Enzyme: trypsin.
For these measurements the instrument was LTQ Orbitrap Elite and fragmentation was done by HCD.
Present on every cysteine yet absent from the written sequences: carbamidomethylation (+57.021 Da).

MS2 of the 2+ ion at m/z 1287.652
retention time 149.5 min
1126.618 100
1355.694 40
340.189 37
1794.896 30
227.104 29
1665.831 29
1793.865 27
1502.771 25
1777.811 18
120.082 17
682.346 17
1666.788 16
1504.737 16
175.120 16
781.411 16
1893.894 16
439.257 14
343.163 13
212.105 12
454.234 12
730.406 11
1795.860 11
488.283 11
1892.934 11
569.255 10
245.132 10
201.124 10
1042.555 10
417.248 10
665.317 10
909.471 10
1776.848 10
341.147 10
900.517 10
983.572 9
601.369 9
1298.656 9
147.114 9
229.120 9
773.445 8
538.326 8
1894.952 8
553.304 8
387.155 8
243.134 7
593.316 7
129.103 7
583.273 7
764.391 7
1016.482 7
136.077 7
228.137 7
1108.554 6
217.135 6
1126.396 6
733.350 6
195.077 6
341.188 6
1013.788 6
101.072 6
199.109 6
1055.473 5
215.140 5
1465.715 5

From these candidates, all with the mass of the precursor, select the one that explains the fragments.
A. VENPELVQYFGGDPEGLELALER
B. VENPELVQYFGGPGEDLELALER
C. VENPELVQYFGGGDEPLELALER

A, VENPELVQYFGGDPEGLELALER. Looking at matched b and y ions, we get 19 for A, 17 for B and 17 for C.

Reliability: 99%
Identified fragments:
101.072	imm Q
120.082	imm F
136.077	imm Y
175.120	y1
199.109	int(PE-CO)
201.124	a2
212.105	int(NP)
215.140	int(EL-CO)
227.104	int(PE)
228.137	int(VQ)
229.120	b2
243.134	int(EL)
340.189	int(PEL)
341.147	int(ENP)
343.163	b3
417.248	y3
439.257	int(PELV)
454.234	int(NPEL)
488.283	y4
569.255	b5
601.369	y5
665.317	b6-NH3
682.346	b6
730.406	y6
764.391	b7-NH3
781.411	b7
900.517	y8
909.471	b8
1126.618	y10
1298.656	y12
1355.694	y13
1502.771	y14
1665.831	y15
1776.848	y16-NH3
1793.865	y16
1892.934	y17